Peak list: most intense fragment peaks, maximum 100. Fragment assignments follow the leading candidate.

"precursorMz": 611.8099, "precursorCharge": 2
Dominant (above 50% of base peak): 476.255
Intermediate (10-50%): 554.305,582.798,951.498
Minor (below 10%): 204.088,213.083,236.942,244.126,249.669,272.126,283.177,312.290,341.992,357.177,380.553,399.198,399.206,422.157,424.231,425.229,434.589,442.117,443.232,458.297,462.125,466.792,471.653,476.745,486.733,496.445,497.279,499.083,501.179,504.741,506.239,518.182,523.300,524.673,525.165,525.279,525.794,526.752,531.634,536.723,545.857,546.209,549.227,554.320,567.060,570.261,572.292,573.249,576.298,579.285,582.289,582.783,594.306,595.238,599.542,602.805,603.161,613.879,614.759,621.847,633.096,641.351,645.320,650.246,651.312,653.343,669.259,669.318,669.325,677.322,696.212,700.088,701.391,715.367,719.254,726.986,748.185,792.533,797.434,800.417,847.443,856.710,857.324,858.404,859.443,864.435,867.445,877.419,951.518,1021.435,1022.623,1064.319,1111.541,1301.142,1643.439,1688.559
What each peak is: y3 = 244.126, b3 = 272.126, PGK internal = 283.177, y10²⁺ = 476.255, y5 = 497.279, y11²⁺ = 525.794, y6 = 554.305, parent-H2O²⁺ = 602.805, b7-H2O = 651.312, b7 = 669.318, y7 = 669.325, y8 = 797.434, y10 = 951.498
Suggested sequence: DGVPGKDGPRGPA
Conf.: confident
Other candidates: none found
Molecular formula: C51H83N17O18 | Calculated monoisotopic mass: 1221.6102 Da | Cleavages seen: 7 of 12 | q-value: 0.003 | Taxon: Mus musculus | Measured neutral mass: 1221.605 Da | Stretches of unproven order: D1-G2, P4-G5, P9-R10, G11-A13

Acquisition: Taxon: Mus musculus. Sample conditions: material: plasma; extract: endogenous peptide extract. There was no protease digestion in this experiment. Acquired on timsTOF HT.